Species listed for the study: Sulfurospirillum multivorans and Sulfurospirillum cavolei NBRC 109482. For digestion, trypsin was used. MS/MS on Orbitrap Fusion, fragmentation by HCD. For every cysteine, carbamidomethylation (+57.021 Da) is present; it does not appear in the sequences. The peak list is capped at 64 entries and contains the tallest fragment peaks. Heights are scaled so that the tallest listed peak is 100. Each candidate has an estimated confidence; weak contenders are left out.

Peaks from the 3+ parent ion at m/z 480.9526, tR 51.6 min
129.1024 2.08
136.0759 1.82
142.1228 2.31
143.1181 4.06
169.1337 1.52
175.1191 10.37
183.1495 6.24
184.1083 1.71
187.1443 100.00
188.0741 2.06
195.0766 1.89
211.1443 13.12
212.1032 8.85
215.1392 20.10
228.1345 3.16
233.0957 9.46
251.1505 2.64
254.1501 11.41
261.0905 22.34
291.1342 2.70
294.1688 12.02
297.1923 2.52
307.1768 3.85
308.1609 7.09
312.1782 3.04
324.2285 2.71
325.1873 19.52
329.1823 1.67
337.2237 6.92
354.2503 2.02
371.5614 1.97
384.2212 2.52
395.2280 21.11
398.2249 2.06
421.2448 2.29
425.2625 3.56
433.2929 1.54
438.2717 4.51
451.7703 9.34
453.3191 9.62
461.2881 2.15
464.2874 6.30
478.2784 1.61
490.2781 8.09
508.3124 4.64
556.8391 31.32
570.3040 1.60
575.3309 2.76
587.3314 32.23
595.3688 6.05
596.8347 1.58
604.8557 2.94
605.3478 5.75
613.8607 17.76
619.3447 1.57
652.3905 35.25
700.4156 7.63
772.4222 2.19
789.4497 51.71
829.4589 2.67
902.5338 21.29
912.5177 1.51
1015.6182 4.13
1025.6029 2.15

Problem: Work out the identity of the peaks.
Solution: 175.1191: y1 +R; 312.1782: y2 +H; 425.2625: y3 +L; 595.3688: y5 +GI; 902.5338: y8 +IHG; 451.7703: y8++; 1015.6182: y9 +L; 508.3124: y9++; 556.8391: y10++ +P; 371.5614: y10+++; 613.8607: y11++ +N; 215.1392: b2 +TL; 329.1823: b3 +N; 294.1688: y2-H2O; 605.3478: y11-NH3++; 829.4589: b8-NH3; 187.1443: a2; 183.1495: int PL-CO; 184.1083: int NP-CO; 211.1443: int PL; 212.1032: int NP; 228.1345: int LN; 251.1505: int IH; 324.2285: int PLI; 325.1873: int LNP; 438.2717: int LNPL; 461.2881: int PLIH; 575.3309: int PLIHGG

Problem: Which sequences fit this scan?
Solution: TLNPLIHGGILHR (99%)